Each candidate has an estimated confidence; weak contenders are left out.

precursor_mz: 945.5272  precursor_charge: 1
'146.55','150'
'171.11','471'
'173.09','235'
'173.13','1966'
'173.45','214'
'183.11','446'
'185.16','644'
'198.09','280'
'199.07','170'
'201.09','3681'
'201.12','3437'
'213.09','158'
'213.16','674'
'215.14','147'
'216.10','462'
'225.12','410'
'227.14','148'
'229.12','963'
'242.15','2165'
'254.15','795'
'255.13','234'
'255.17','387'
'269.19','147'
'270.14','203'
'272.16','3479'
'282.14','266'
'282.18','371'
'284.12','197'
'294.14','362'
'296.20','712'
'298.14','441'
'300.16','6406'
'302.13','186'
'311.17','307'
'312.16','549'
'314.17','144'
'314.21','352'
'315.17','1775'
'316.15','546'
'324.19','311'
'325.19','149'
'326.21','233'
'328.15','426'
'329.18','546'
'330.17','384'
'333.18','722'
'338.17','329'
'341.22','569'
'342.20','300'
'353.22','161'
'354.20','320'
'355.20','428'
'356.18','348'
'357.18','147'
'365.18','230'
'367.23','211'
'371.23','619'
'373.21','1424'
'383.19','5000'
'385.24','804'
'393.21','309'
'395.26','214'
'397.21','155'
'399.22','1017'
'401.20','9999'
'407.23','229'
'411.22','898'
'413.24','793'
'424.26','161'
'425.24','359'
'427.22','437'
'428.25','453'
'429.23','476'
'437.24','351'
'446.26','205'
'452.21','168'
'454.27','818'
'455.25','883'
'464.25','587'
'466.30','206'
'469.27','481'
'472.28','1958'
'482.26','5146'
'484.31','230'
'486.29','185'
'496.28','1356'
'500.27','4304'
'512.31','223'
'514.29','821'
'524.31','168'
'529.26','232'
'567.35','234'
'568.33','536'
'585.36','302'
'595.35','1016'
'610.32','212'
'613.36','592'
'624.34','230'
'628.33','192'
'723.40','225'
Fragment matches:
ion	m/z
y3	333.18
y4	446.26
b2	201.12
b3	272.16
b4	401.20
b5	500.27
b6	613.36
y3-H2O	315.17
y4-H2O	428.25
y4-NH3	429.23
b4-H2O	383.19
b5-H2O	482.26
b6-H2O	595.35
b7-H2O	723.40
a2	173.13
a4	373.21
a5	472.28
a6	585.36
internal-VA	171.11
internal-AE-CO	173.09
internal-VI-CO	185.16
internal-QS-H2O	198.09
internal-AE	201.09
internal-VI	213.16
internal-QS	216.10
internal-EV	229.12
internal-IQ	242.15
internal-VAE-H2O	282.14
internal-VAE	300.16
internal-IQS-H2O	311.17
internal-EVI-H2O	324.19
internal-IQS	329.18
internal-VIQ	341.22
internal-EVI	342.20
internal-VAEV	399.22
internal-AEVI	413.24
Suggested sequence: TVAEVIQSV
Reliability: 99%
Alternative assignments: n/a
Modifications: none
Elemental formula: C41H72N10O15
Mass error: +2.2 ppm
Bonds covered: 5 of 8
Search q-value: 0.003
Source protein: Kinesin-like protein KIF26B (KIF26B, Q2KJY2)
Location: 526-534
Protein's organism: Homo sapiens
Order taken from the database: T1-V2, Q7-V9

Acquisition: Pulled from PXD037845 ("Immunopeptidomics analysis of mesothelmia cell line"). organism=Homo sapiens. Enzyme field: none; sample not digested. The mass spectrometer was Orbitrap Fusion.